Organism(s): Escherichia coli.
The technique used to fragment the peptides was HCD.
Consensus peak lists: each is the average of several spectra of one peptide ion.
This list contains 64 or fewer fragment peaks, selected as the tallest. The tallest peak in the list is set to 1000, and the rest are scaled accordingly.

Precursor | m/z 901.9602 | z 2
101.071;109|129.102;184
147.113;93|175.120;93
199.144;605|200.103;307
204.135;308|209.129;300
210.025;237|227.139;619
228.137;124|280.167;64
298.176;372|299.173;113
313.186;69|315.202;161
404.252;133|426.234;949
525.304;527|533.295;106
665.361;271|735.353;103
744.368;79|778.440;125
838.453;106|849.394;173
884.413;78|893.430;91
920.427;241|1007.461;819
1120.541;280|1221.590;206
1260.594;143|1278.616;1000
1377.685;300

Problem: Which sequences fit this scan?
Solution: (+42.01)-AIAQVGTISANSDETVGK - 0.99

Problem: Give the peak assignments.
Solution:
- y13, 1278.616
- b4, 426.234
- y10, 1007.461
- b2, 227.139
- a2, 199.144
- b5, 525.304
- b3, 298.176
- y2, 204.135
- int. AQ, 200.103
- y14, 1377.685
- b2-H2O, 209.129
- y11, 1120.541
- b7-H2O, 665.361
- y9, 920.427
- y12, 1221.590
- y1-H2O, 129.102
- y8, 849.394
- y13-H2O, 1260.594
- y4, 404.252
- b8-H2O, 778.440
- int. QV, 228.137
- int. AQV, 299.173
- Imm-Q, 101.071
- y5, 533.295
- y7, 735.353
- y1, 147.113
- y15-H2O(2+), 744.368
- int. IAQ, 313.186
- b3-H2O, 280.167

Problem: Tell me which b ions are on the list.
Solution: b2, b3, b4 and b5.